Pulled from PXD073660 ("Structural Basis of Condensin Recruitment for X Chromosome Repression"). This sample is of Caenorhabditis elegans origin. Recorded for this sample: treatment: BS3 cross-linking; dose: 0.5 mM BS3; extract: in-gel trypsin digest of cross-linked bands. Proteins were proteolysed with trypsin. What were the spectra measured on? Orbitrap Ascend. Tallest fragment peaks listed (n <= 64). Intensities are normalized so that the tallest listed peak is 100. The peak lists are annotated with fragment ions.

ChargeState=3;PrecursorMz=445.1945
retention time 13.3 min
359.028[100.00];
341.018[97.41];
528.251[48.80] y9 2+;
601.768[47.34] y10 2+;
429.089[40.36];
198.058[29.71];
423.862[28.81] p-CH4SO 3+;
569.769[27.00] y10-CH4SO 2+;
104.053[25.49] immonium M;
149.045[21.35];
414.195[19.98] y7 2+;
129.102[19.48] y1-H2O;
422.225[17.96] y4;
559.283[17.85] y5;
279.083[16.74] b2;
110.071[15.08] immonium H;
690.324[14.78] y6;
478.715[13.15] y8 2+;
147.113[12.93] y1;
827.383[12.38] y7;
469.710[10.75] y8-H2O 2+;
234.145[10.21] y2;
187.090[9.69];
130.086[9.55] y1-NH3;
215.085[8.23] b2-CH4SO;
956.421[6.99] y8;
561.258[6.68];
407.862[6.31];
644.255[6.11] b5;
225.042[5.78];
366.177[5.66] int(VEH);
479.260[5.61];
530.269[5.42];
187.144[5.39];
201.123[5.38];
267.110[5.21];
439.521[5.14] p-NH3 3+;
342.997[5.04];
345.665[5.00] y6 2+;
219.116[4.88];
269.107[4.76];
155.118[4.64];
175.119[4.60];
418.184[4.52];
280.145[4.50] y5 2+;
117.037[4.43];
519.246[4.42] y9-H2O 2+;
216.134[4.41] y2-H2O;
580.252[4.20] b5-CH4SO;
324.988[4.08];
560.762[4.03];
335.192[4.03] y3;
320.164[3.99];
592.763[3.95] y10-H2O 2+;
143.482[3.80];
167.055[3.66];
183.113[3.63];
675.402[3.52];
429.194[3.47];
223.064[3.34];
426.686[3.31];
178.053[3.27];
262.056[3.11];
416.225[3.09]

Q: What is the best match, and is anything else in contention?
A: MM(+15.99)VEHMHSTSK
Reliability: 95%